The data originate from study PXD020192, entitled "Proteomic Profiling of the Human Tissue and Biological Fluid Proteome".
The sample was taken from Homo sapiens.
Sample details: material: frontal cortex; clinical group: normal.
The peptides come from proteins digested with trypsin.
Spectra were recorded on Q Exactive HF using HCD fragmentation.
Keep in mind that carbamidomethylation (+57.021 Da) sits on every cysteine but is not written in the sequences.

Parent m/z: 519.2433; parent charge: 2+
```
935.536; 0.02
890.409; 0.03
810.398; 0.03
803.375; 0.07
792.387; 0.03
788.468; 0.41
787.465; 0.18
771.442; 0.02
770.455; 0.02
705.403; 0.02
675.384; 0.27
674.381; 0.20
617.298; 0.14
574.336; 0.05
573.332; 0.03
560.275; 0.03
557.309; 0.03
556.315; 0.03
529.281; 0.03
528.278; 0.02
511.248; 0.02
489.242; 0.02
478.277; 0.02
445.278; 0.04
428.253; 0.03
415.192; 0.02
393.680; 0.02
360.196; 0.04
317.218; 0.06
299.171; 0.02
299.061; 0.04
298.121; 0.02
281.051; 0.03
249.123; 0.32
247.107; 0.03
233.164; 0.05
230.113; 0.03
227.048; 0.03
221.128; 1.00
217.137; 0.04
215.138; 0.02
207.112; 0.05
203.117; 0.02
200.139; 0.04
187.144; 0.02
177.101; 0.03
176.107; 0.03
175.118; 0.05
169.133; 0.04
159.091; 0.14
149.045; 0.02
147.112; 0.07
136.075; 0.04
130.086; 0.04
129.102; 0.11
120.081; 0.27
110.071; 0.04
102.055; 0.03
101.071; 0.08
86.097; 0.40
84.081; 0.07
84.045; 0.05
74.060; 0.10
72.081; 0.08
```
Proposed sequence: FSWGAEGQR (0.95)
Modifications: none; Formula: C46H64N14O14; Error: -0.6 ppm; Cleavages seen: 7 of 8; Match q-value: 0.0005; From protein: Myelin basic protein (MBP, P02686); Neutral mass: 1036.472 Da; Stretches of unproven order: G7-Q8
Marked peaks: 175.118 y1, 360.196 y3, 489.242 y4, 560.275 y5, 617.298 y6, 803.375 y7, 890.409 y8, 393.680 y7-NH3++, 207.112 a2, 84.045 imm. E-H2O, 101.071 imm. Q, 102.055 imm. E, 120.081 imm. F, 159.091 imm. W